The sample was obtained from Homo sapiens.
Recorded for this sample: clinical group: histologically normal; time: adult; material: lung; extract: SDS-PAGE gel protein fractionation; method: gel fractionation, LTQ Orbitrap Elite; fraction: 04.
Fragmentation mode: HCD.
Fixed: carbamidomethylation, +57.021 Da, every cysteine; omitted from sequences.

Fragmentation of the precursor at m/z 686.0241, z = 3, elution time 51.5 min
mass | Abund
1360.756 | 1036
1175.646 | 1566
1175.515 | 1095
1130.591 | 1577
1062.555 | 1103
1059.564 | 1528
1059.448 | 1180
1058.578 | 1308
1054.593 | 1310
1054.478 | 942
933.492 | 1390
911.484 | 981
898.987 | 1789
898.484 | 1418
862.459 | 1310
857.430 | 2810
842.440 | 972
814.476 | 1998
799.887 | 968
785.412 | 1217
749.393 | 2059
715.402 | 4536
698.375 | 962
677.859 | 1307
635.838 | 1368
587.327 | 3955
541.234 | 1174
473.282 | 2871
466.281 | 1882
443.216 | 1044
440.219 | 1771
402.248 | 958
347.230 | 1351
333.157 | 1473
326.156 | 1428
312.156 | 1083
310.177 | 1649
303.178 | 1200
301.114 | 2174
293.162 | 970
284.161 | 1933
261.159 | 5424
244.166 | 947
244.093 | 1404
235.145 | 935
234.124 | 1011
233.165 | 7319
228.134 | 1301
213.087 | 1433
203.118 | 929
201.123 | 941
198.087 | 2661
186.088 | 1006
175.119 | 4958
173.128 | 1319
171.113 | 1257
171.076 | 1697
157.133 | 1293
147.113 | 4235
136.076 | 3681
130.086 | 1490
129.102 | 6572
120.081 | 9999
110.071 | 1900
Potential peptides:
* FLLNAHSSKDEVQNAVQR, probability 90%
Elemental formula: C88H142N28O29 | Monoisotopic mass: 2055.0498 Da | Bonds covered: 6 of 17 | Neutral mass: 2055.050 Da | Stretches of unproven order: F1-L2, L3-Q13
Fragment matches:
120.08  F immonium
233.17  a2
261.16  b2
175.12  y1
587.33  y5
473.28  y4
110.07  H immonium
303.18  y2
402.25  y3